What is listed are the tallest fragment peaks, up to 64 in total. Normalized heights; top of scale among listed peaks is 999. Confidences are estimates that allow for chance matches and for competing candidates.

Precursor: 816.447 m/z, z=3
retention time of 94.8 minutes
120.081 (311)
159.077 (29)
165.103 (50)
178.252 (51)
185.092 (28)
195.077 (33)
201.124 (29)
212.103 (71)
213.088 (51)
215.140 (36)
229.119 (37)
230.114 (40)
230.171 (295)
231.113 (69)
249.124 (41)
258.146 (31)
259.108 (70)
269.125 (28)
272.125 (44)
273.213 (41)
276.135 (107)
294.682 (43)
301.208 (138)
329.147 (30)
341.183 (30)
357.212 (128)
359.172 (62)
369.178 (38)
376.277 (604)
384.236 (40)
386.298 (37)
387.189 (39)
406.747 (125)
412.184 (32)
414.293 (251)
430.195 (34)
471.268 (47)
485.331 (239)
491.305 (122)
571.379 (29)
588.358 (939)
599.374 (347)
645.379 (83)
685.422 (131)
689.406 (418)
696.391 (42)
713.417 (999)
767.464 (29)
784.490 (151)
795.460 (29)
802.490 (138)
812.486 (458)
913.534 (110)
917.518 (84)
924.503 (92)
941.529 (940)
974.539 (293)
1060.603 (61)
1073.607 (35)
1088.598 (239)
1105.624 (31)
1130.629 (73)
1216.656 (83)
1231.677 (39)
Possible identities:
  [+229.1629]-ALANNVEFQTGVGDITPDK[+229.1629]: very strong, 99%
PTMs: a TMT 6/10/11-plex tag on the N-terminus and a TMT 6/10/11-plex tag on K19; Monoisotopic mass: 2446.3109 Da; Explained intensity: 89%; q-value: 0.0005; From protein: Putative cell wall binding repeat 2-containing protein (Dhaf_4483, B8FWI6); Location: 440-458; Peptide ends: one end was not made by the enzyme
What each peak is:
713.417  b5
941.529  b7
588.358  y3
376.277  y1
812.486  b6
689.406  y4
599.374  b4
120.081  imm. F
230.171  cleaved tag
974.539  y7
414.293  b2
1088.598  b8
485.331  b3
784.490  a6
301.208  b1
802.490  y5
685.422  a5
491.305  y2
913.534  a7
276.135  int. FQ
924.503  b7-NH3
917.518  y6
1216.656  b9
1130.629  y9
212.103  int. QT-H2O
1060.603  a8
213.088  int. PD
272.125  int. VGD
294.682  y3++
696.391  b5-NH3
273.213  a1
230.114  int. QT
387.189  int. GDIT
1231.677  y10
229.119  int. VE
386.298  a2
215.140  int. IT
1073.607  y8
258.146  int. TGV
329.147  int. GVGD
201.124  int. VE-CO
159.077  int. TG
795.460  b6-NH3
571.379  a4
185.092  int. PD-CO

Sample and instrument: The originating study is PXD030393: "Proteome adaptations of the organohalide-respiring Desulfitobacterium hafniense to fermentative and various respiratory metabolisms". Organism(s): Desulfitobacterium hafniense DCB-2. Digestion was done with trypsin. Fragment spectra were generated by HCD and measured on Orbitrap Fusion Lumos.